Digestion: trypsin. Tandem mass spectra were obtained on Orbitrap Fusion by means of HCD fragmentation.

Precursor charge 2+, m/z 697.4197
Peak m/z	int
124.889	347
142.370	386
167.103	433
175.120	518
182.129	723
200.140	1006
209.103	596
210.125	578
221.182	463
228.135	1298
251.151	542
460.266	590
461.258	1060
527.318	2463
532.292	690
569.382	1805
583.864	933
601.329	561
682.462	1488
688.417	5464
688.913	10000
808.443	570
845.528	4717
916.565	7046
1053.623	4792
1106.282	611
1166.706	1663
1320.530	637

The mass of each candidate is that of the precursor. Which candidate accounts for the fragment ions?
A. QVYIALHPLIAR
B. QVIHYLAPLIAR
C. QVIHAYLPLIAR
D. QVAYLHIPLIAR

C, peptide QVIHAYLPLIAR.

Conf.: 0.99
Peak labels: 688.913 = precursor-NH3++, 916.565 = y8, 688.417 = precursor-H2O++, 1053.623 = y9, 845.528 = y7, 527.318 = y9++, 569.382 = y5, 1166.706 = y10, 682.462 = y6, 228.135 = b2, 461.258 = b4-NH3, 200.140 = a2, 583.864 = y10++, 532.292 = b5-NH3, 209.103 = int(HA), 460.266 = b4-H2O, 210.125 = b2-H2O, 808.443 = b7-NH3, 251.151 = int(IH), 175.120 = y1